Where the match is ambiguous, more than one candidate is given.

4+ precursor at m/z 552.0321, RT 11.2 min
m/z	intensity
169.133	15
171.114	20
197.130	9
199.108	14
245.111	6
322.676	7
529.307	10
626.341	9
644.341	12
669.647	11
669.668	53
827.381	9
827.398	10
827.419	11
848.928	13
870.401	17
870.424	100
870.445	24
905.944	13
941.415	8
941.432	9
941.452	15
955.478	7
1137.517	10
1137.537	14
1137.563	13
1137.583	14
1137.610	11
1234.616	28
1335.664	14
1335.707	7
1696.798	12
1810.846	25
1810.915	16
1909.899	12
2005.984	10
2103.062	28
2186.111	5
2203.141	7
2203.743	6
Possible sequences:
  TPPVNPSREIEDPEDRKPE | 90%
Mods: none | Chemical formula: C93H149N27O35 | Calculated monoisotopic mass: 2204.0709 Da | Precursor mass error: +12.8 ppm | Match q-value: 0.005 | Species: Homo sapiens
Ion assignments:
169.133	15	int. PV-CO
171.114	20	a2
197.130	9	int. PV
199.108	14	b2
245.111	6	y2
322.676	7	y5++
529.307	10	y4
626.341	9	y5-H2O
644.341	12	y5
669.647	11	?
669.668	53	y17+++
827.381	9	?
827.398	10	?
827.419	11	?
848.928	13	y14++
870.401	17	?
870.424	100	y7
870.445	24	?
905.944	13	y15++
941.415	8	?
941.432	9	?
941.452	15	?
955.478	7	y16++
1137.517	10	?
1137.537	14	?
1137.563	13	?
1137.583	14	?
1137.610	11	?
1234.616	28	?
1335.664	14	b12
1335.707	7	?
1696.798	12	y14
1810.846	25	y15
1810.915	16	?
1909.899	12	y16
2005.984	10	?
2103.062	28	?
2186.111	5	?
2203.141	7	?
2203.743	6	?

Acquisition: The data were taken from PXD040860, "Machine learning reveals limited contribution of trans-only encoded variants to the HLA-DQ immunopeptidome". Sample from Homo sapiens. Recorded for this sample: run type: fraction series; strain: IHW09063; material: HLA-homozygous B lymphoblastoid cells; medium: RPMI with 15% fetal bovine serum and sodium pyruvate; extract: HLA-DQ-bound peptides (SPVL3 antibody affinity eluate); fraction: RP-HPLC fraction 17. No protease was added before measurement. These spectra were measured on TripleTOF 5600.